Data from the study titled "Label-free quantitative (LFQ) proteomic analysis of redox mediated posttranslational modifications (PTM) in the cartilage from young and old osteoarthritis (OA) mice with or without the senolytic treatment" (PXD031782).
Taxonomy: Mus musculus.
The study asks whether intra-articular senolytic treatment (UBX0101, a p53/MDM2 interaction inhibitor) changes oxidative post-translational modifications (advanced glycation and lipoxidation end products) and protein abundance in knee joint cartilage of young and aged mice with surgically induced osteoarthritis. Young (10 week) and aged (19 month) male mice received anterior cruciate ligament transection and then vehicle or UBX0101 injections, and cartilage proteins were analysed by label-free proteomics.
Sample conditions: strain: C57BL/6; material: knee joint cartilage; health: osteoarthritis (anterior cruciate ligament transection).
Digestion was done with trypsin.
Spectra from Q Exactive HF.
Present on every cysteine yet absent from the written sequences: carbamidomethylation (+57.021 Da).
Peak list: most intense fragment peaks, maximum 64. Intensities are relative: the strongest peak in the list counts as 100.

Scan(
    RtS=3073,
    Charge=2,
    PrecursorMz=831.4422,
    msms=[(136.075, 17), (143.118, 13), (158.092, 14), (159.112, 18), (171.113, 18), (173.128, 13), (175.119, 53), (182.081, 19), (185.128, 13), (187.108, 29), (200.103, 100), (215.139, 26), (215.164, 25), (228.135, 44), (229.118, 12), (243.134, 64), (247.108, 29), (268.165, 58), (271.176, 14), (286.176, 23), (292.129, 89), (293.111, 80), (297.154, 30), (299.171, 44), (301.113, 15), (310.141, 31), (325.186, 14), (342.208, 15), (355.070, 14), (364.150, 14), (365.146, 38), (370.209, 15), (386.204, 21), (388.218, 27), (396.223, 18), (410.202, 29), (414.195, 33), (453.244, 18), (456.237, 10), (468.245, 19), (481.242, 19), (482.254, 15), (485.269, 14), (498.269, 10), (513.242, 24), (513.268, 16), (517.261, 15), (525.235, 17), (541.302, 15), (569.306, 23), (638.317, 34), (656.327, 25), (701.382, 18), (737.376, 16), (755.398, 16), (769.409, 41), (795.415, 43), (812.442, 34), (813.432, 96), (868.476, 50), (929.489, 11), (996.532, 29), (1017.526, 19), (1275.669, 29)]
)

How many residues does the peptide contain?
Peptide length = 15 residues.

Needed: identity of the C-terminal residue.
Tyrosine (Y)

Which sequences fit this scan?
LEIGQDLVQVSVAQY
How sure: 99%
Other contenders: none

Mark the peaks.
Y immonium at 136.075, y1 at 182.081, a2 at 215.139, b2 at 243.134, internal VSV-H2O at 268.165, internal VSV at 286.176, y2-H2O at 292.129, y2-NH3 at 293.111, internal IGQ at 299.171, internal GQD at 301.113, y2 at 310.141, y3-NH3 at 364.150, internal SVAQ at 386.204, internal IGQD at 414.195, b5 at 541.302, b6-H2O at 638.317, b6 at 656.327, b7 at 769.409, b8 at 868.476, b9 at 996.532

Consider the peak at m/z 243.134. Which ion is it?
Peak m/z 243.134 -> b2: the first 2 residues (LE), charge 1+.

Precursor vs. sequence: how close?
Theoretical m/z 831.4409; mass error +1.6 ppm.

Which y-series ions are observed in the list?
y1 and y2.

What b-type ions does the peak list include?
b2, b5, b6, b7, b8 and b9.